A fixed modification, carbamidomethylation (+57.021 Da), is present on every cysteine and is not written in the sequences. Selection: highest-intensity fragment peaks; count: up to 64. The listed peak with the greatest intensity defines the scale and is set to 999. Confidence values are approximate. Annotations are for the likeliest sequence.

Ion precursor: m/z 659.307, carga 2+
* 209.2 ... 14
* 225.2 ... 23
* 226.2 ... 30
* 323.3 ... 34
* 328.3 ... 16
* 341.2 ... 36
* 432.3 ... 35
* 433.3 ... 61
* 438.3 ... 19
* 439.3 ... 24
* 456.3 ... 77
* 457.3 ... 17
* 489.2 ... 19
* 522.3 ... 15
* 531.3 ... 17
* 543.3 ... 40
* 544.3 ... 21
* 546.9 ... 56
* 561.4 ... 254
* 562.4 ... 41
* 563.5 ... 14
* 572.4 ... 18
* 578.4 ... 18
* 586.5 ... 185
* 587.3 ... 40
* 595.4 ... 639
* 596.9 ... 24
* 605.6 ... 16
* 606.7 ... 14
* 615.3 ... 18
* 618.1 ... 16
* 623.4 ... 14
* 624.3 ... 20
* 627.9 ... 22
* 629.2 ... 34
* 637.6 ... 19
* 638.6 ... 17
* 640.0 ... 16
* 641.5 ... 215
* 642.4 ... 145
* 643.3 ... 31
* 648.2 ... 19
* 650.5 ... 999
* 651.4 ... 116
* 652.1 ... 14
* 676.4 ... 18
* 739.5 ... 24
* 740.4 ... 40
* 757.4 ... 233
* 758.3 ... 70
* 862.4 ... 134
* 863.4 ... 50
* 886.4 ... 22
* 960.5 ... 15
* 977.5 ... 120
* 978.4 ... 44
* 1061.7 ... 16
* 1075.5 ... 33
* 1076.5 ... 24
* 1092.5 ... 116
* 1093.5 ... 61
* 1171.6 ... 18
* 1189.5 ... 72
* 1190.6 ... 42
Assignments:
- 432.3: y3
- 561.4: y4
- 862.4: y6
- 977.5: y7
- 1092.5: y8
- 546.9: y8^2
- 1189.5: y9
- 595.4: y9^2
- 226.2: b2
- 341.2: b3
- 456.3: b4
- 642.4: b5
- 757.4: b6
- 886.4: b7
- 543.3: y4-H2O
- 1075.5: y8-NH3
- 323.3: b3-H2O
- 439.3: b4-NH3
- 740.4: b6-NH3
- 586.5: b9^2 or y9-H2O^2
- 650.5: precursor-H2O^2
- 457.3: b4 13C
- 562.4: y4 13C
- 643.3: b5 13C
- 758.3: b6 13C
- 863.4: y6 13C
- 978.4: y7 13C
- 1076.5: y8-NH3 13C
- 1093.5: y8 13C
- 1190.6: y9 13C
Peptide: KPDDWDEREK (confidence 99%)
Modified residues: none; Elemental formula: C56H84N16O21; Theoretical neutral mass: 1316.5997 Da; Intensity explained: 79%; Cleavages seen: 7 of 9; Measured neutral mass: 1316.599 Da; Residues whose order the peaks leave open: R8-K10

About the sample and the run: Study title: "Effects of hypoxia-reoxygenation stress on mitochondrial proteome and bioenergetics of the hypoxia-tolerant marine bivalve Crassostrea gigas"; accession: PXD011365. Origin (species): Magallana gigas. The digest was prepared with trypsin. Low-resolution MS/MS; allow 0.5 m/z on fragment masses.